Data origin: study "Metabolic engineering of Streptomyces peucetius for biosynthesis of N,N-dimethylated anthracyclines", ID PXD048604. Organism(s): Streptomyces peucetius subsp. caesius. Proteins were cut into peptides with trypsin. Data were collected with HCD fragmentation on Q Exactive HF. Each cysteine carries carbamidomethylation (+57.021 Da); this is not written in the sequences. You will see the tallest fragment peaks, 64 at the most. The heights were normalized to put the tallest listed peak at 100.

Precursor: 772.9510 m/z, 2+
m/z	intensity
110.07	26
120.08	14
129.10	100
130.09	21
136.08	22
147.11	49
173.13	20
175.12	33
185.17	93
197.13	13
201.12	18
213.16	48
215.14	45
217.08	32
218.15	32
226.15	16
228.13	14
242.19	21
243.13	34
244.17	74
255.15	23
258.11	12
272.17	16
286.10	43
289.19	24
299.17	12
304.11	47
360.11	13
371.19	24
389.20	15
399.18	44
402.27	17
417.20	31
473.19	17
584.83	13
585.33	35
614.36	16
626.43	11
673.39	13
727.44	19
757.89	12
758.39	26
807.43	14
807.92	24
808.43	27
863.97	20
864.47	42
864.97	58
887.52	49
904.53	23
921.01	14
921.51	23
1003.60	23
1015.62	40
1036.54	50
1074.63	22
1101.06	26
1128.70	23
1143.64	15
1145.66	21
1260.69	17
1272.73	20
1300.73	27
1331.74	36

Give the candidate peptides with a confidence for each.
TDSIIKLTAAEIAAK
Posterior probability: 99%

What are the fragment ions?
129.10 -> y1-H2O+ | 147.11 -> y1+ | 887.52 -> y9+ | 304.11 -> b3+ | 399.18 -> b4-H2O+ | 286.10 -> b3-H2O+ | 1015.62 -> y10+ | 218.15 -> y2+ | 217.08 -> b2+ | 417.20 -> b4+ | 289.19 -> y3+ | 1128.70 -> y11+ | 130.09 -> y1-NH3+ | 201.12 -> y2-NH3+ | 402.27 -> y4+ | 389.20 -> a4+ | 673.39 -> y7+

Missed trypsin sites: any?
missed=1; after K6.

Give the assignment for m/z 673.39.
The ion y7+ accounts for m/z 673.39: the last 7 residues (AAEIAAK), charge 1+.

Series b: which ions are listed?
b2, b3 and b4.